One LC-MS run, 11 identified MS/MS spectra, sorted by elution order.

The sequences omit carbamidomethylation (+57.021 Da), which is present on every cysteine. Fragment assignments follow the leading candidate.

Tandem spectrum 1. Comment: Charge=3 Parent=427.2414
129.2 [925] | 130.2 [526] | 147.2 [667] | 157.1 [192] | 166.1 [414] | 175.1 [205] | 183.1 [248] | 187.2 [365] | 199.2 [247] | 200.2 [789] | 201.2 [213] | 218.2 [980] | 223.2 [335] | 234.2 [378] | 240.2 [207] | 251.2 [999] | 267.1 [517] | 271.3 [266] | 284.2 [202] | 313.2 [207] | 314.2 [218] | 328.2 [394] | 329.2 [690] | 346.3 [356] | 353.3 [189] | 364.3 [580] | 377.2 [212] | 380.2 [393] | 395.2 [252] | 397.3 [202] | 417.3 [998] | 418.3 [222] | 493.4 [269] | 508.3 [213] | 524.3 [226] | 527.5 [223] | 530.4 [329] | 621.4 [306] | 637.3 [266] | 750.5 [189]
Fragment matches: y1 +K at 147.2 | y2 +A at 218.2 | y3 +Q at 346.3 | y4 +A at 417.3 | y5 +L at 530.4 | y9++ at 527.5 | b3 +ILH at 364.3 | b4 +E at 493.4 | b5 +Q at 621.4 | b6 +E at 750.5 | y1-H2O at 129.2 | y2-H2O at 200.2 | y3-H2O at 328.2 | a2 at 199.2 | y4 iso1 at 418.3
Matches:
1) ILHEQELAQAK (0.99)
Modifications: none
Molecular formula: C56H94N16O18
Monoisotopic mass: 1278.6932 Da
Mass error: +7.2 ppm
Residues whose order the peaks leave open: none

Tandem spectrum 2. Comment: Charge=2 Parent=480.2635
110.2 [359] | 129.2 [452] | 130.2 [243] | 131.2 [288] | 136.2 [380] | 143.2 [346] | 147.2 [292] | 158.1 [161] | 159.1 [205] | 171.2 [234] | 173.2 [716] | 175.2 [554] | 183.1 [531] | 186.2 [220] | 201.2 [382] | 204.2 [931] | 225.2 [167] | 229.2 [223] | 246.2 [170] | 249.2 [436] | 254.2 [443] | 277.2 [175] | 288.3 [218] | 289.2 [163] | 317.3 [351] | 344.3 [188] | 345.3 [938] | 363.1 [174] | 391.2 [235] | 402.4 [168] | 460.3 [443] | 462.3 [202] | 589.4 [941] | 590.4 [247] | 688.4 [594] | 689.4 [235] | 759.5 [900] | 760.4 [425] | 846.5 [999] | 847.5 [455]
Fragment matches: y1 +R at 175.2 | y2 +A at 246.2 | y3 +V at 345.3 | y4 +D at 460.3 | y5 +E at 589.4 | y6 +V at 688.4 | y7 +A at 759.5 | y8 +S at 846.5 | b2 +LS at 201.2 | y1-NH3 at 158.1 | y2-NH3 at 229.2 | b2-H2O at 183.1 | b3-H2O at 254.2 | a2 at 173.2 | y5 iso1 at 590.4 | y6 iso1 at 689.4 | y7 iso1 at 760.4 | y8 iso1 at 847.5
Matches:
1) LSAVEDVAR (0.99)
Modifications: none
Molecular formula: C40H70N12O15
Monoisotopic mass: 958.5084 Da
Mass error: +4.3 ppm
Residues whose order the peaks leave open: none

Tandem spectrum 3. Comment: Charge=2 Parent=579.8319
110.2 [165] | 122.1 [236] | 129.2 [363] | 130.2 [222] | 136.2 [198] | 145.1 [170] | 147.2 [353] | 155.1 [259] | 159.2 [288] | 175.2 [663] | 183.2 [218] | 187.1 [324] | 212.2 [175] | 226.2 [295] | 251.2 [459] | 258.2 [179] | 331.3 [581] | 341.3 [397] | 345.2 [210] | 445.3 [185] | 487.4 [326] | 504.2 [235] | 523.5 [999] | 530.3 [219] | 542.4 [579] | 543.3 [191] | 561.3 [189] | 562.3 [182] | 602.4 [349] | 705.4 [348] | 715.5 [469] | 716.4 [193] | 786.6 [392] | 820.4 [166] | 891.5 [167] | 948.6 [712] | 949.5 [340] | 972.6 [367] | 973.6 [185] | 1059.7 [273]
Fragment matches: y1 +R at 175.2 | y4 +ALK at 487.4 | y5 +D at 602.4 | y6 +I at 715.5 | y7 +A at 786.6 | y9 +GE at 972.6 | y10 +S at 1059.7 | y10++ at 530.3 | b2 +VS at 187.1 | b3-H2O at 226.2 | a2 at 159.2 | a4 at 345.2 | y6 iso1 at 716.4 | y9 iso1 at 973.6
Matches:
1) VSGEAIDALKR (0.99)
Modifications: none
Molecular formula: C49H87N15O17
Monoisotopic mass: 1157.6404 Da
Mass error: +7.6 ppm
Residues whose order the peaks leave open: G3-E4, A8-K10

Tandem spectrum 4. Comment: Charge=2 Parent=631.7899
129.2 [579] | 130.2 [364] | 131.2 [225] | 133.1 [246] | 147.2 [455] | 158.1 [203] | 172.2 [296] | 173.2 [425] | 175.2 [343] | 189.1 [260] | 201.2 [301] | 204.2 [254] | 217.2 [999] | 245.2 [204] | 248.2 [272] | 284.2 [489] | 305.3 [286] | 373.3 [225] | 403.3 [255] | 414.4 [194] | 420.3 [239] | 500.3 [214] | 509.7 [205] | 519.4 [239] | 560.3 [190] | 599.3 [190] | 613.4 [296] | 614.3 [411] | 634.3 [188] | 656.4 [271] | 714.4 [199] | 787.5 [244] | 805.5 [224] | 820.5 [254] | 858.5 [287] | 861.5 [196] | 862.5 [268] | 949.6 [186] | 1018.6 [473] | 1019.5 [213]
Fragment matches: y1 +K at 147.2 | y2 +G at 204.2 | y3 +T at 305.3 | y4 +D at 420.3 | y5 +V at 519.4 | y6 +H at 656.4 | y7 +M at 787.5 | y8 +A at 858.5 | y9 +C at 1018.6 | b2 +ML at 245.2 | y1-H2O at 129.2 | y4-NH3 at 403.3 | a2 at 217.2 | y9 iso1 at 1019.5
Matches:
1) MLCAMHVDTGK (0.99)
Modifications: only the fixed ones
Molecular formula: C51H87N15O16S3
Monoisotopic mass: 1261.5617 Da
Mass error: +2.8 ppm
Residues whose order the peaks leave open: M1-L2

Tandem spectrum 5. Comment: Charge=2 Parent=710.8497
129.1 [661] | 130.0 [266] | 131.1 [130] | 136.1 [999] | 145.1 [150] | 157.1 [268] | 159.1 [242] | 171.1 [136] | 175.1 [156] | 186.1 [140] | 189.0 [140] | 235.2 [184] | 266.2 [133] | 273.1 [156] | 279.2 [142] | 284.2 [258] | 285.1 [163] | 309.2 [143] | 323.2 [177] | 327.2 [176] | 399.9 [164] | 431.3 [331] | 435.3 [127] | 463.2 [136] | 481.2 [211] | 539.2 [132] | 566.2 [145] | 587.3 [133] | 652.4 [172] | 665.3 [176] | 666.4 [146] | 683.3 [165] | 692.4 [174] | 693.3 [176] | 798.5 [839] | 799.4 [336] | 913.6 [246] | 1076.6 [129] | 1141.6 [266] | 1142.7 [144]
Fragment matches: y2 +HK at 284.2 | y3 +F at 431.3 | y5 +GV at 587.3 | y7 +PN at 798.5 | y7++ at 399.9 | y8 +D at 913.6 | y9 +Y at 1076.6 | b2 +GV at 157.1 | y2-H2O at 266.2 | b4-H2O at 327.2 | a2 at 129.1 | immonium Y at 136.1 | y7 iso1 at 799.4
Matches:
1) GVSTYDPNGVFHK (0.99)
Modifications: none
Molecular formula: C64H93N17O20
Monoisotopic mass: 1419.6783 Da
Mass error: +4.6 ppm
Residues whose order the peaks leave open: G1-V2, S3-T4, P7-N8, G9-V10, H12-K13

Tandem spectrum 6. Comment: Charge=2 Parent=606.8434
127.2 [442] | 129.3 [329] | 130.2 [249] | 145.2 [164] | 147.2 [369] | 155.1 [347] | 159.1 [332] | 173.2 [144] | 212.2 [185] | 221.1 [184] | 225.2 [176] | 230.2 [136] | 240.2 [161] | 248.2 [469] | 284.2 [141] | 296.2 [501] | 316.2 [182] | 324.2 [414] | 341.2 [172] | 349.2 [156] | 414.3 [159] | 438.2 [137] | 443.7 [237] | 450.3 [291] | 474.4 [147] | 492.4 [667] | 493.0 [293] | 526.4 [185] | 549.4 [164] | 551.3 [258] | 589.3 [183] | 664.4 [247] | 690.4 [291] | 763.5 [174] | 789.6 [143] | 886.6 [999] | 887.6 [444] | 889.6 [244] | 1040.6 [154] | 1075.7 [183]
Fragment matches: y1 +K at 147.2 | y2 +T at 248.2 | y3 +T at 349.2 | y4 +T at 450.3 | y5 +V at 549.4 | y8 +NLL at 889.6 | y9 +W at 1075.7 | b2 +HW at 324.2 | b3 +N at 438.2 | b4 +L at 551.3 | b5 +L at 664.4 | b6 +V at 763.5 | y1-H2O at 129.3 | y2-H2O at 230.2 | a2 at 296.2 | immonium W at 159.1
Matches:
1) HWNLLVTTTK (0.99)
Modifications: none
Molecular formula: C56H89N15O15
Monoisotopic mass: 1211.6663 Da
Mass error: +4.9 ppm
Residues whose order the peaks leave open: none

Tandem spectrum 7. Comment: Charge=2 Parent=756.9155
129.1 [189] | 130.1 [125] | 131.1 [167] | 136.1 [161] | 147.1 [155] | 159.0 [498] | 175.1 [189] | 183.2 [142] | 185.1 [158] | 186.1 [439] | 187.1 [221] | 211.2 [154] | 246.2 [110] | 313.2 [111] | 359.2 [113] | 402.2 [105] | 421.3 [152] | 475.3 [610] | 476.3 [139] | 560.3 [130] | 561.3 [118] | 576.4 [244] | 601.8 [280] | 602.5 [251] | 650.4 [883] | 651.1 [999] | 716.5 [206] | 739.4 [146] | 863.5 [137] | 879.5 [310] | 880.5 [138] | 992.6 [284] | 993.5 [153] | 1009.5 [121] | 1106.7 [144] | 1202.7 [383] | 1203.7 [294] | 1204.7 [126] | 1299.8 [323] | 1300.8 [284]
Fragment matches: y1 +R at 175.1 | y3 +PS at 359.2 | y6 +QQT at 716.5 | y7 +Y at 879.5 | y8 +L at 992.6 | y10 +PL at 1202.7 | y11 +P at 1299.8 | y11++ at 650.4 | a2 at 186.1 | immonium Y at 136.1 | y7 iso1 at 880.5 | y8 iso1 at 993.5 | y10 iso1 at 1203.7 | y11 iso1 at 1300.8
Matches:
1) NVPPLLYQQTPSR (0.99)
Modifications: none
Molecular formula: C68H109N19O20
Monoisotopic mass: 1511.8096 Da
Mass error: +4.5 ppm
Residues whose order the peaks leave open: N1-V2, P4-L5, Q8-T10, P11-S12

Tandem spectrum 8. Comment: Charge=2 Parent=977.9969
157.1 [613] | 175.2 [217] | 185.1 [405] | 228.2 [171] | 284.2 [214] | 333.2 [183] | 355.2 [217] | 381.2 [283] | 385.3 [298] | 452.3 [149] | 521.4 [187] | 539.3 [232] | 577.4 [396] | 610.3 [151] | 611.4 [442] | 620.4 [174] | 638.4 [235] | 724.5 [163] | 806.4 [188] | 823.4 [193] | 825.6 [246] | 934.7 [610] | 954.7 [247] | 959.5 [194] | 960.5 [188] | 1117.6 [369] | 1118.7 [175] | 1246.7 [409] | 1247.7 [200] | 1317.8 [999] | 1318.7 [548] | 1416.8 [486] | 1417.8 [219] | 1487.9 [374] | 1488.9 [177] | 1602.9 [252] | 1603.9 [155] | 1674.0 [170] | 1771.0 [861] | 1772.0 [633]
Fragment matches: y1 +R at 175.2 | y3 +PI at 385.3 | y5 +PE at 611.4 | y6 +L at 724.5 | y7 +T at 825.6 | y8 +E at 954.7 | y9 +Y at 1117.6 | y10 +E at 1246.7 | y11 +A at 1317.8 | y12 +V at 1416.8 | y13 +A at 1487.9 | y14 +D at 1602.9 | y15 +A at 1674.0 | y16 +P at 1771.0 | y17++ +P at 934.7 | b2 +SP at 185.1 | b6 at 539.3 | b7 +V at 638.4 | b6-H2O at 521.4 | b7-H2O at 620.4 | a2 at 157.1 | a7 at 610.3 | y9 iso1 at 1118.7 | y10 iso1 at 1247.7 | y11 iso1 at 1318.7 | y12 iso1 at 1417.8 | y13 iso1 at 1488.9 | y14 iso1 at 1603.9 | y16 iso1 at 1772.0
Matches:
1) SPPADAVAEYETLPEPIR (0.99)
Modifications: none
Molecular formula: C87H135N21O30
Monoisotopic mass: 1953.9684 Da
Mass error: +5.6 ppm
Residues whose order the peaks leave open: P14-E15, P16-I17

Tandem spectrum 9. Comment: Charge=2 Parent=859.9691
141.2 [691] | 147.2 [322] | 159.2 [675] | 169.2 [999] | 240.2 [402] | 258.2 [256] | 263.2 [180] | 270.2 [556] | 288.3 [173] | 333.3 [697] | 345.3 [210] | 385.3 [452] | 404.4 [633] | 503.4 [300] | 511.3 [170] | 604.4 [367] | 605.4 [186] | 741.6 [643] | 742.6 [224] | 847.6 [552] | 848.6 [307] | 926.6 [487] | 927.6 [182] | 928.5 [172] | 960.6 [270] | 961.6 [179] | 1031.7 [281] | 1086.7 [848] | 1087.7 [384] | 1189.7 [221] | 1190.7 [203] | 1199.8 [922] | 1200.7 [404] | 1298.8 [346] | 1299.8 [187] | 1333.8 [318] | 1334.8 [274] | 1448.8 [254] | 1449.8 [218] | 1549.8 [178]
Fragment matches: y3 +LGR at 345.3 | y7 at 741.6 | y9 +GQ at 926.6 | y10 +C at 1086.7 | y11 +L at 1199.8 | y12 +V at 1298.8 | b2 +GT at 159.2 | b3 +V at 258.2 | b2-H2O at 141.2 | b3-H2O at 240.2 | b9-H2O at 960.6 | y7 iso1 at 742.6 | y9 iso1 at 927.6 | b9-H2O iso1 at 961.6 | y10 iso1 at 1087.7 | y11 iso1 at 1200.7 | y12 iso1 at 1299.8
Matches:
1) GTVYVLCGQPLSVLGR (0.99)
Modifications: only the fixed ones
Molecular formula: C76H127N21O22S
Monoisotopic mass: 1717.9185 Da
Mass error: +3.0 ppm
Residues whose order the peaks leave open: G1-T2, G8-Q9, P10-V13, L14-R16

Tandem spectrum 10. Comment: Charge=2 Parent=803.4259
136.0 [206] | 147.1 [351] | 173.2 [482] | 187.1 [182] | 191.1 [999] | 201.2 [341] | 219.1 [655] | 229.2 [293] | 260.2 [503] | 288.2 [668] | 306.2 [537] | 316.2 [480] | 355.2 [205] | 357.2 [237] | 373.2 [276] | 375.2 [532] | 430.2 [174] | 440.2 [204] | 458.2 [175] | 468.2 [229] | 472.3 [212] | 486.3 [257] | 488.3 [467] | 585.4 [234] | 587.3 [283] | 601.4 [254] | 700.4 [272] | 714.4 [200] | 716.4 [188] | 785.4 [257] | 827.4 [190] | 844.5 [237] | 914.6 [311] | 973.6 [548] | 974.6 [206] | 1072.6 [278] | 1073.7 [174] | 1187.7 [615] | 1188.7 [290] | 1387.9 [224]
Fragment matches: y1 +K at 147.1 | y2 +I at 260.2 | y3 +D at 375.2 | y4 +I at 488.3 | y5 +I at 601.4 | y6 +D at 716.4 | y7 +Q at 844.5 | y8 +E at 973.6 | y9 +V at 1072.6 | y10 +D at 1187.7 | y12 +SL at 1387.9 | b2 +AF at 219.1 | b3 +S at 306.2 | y3-H2O at 357.2 | y7-NH3 at 827.4 | y10-H2O++ at 585.4 | b2-H2O at 201.2 | b3-H2O at 288.2 | a2 at 191.1 | y8 iso1 at 974.6 | y9 iso1 at 1073.7 | y10 iso1 at 1188.7
Matches:
1) AFSLDVEQDIIDIK (0.99)
Modifications: none
Molecular formula: C72H116N16O25
Monoisotopic mass: 1604.8298 Da
Mass error: +4.7 ppm
Residues whose order the peaks leave open: A1-F2

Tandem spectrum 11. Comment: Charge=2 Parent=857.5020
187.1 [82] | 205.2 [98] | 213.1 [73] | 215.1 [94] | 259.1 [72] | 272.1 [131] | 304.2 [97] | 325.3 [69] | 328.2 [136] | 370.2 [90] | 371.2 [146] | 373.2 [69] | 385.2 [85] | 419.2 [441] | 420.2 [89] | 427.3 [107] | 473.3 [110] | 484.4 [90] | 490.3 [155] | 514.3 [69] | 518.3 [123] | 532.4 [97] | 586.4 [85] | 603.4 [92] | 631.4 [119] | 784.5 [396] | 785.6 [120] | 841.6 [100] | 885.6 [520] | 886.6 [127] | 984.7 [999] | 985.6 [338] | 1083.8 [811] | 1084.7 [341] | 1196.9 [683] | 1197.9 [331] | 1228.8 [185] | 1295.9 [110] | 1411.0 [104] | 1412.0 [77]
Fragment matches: y7 at 784.5 | y8 +T at 885.6 | y9 +V at 984.7 | y10 +V at 1083.8 | y11 +L at 1196.9 | y12 +V at 1295.9 | y13 +D at 1411.0 | b2 +FG at 205.2 | b3 +V at 304.2 | b4 +D at 419.2 | b5 +V at 518.3 | b6 +L at 631.4 | b2-H2O at 187.1 | a5 at 490.3 | a6 at 603.4 | b4 iso1 at 420.2 | y7 iso1 at 785.6 | y8 iso1 at 886.6 | y9 iso1 at 985.6 | y10 iso1 at 1084.7 | y11 iso1 at 1197.9 | y13 iso1 at 1412.0
Matches:
1) FGVDVLVVTPNLVVSR (0.99)
Modifications: none
Molecular formula: C79H132N20O22
Monoisotopic mass: 1712.9825 Da
Mass error: +4.0 ppm
Residues whose order the peaks leave open: F1-G2, P10-R16

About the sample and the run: The biological source of the sample is Trypanosoma brucei. Recorded for this sample: strain: procyclic form 29-13; material: mitochondrial extract; extract: streptavidin pulldown of biotinylated proteins; genotype: RESC8-TurboID, RESC14 RNAi. Digest: trypsin. Setup: Orbitrap Fusion Lumos, HCD. Fragment tolerance: 0.5 m/z.